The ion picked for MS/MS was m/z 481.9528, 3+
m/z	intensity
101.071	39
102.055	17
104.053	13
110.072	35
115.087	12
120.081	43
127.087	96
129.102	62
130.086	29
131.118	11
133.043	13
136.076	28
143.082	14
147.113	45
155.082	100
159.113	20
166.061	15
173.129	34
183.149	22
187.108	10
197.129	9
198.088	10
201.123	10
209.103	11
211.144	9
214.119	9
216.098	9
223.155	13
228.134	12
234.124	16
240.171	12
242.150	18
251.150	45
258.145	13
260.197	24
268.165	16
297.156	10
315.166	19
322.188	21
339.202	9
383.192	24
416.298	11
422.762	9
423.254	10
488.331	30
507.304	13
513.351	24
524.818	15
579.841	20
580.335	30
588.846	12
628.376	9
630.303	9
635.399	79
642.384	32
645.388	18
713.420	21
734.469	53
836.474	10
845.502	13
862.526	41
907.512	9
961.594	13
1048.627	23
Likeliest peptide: GPLQSVQVFGRKK
Confidence: high
Lower-ranked matches: nothing close
Mods: none | Monoisotopic mass: 1442.8358 Da | Precursor mass error: +0.5 ppm | Share of listed intensity explained: 64% | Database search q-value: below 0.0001 | Taxon: Mus musculus | Precursor neutral mass: 1442.837 Da | Residues whose order the peaks leave open: G1-P2, G10-K12
Matched peaks: [(147.113, "y1"), (488.331, "y4"), (635.399, "y5"), (734.469, "y6"), (862.526, "y7"), (961.594, "y8"), (1048.627, "y9"), (524.818, "y9^2"), (588.846, "y10^2"), (645.388, "y11^2"), (155.082, "b2"), (268.165, "b3"), (129.102, "y1-18"), (130.086, "y1-17"), (845.502, "y7-17"), (423.254, "y7-17^2"), (579.841, "y10-18^2"), (580.335, "y10-17^2"), (127.087, "a2"), (240.171, "a3"), (159.113, "internal-SV-28"), (183.149, "internal-PL-28"), (187.108, "internal-SV"), (198.088, "internal-QS-18"), (211.144, "internal-PL"), (216.098, "internal-QS"), (228.134, "internal-VQ"), (242.150, "internal-LQ"), (297.156, "internal-QSV-18"), (315.166, "internal-QSV"), (339.202, "internal-PLQ"), (101.071, "immonium Q"), (120.081, "immonium F")]
Likely co-fragmented peptide: KHQALQAEIAGHEPRIK, 4+, precursor 482.27. Ions: y2 260.197, y3 416.298, y4 513.351, y7 836.474, y8 907.512

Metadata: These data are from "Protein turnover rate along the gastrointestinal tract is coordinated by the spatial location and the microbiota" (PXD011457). The sample originates from Mus musculus. Proteins were digested with trypsin. Fragmentation method: HCD.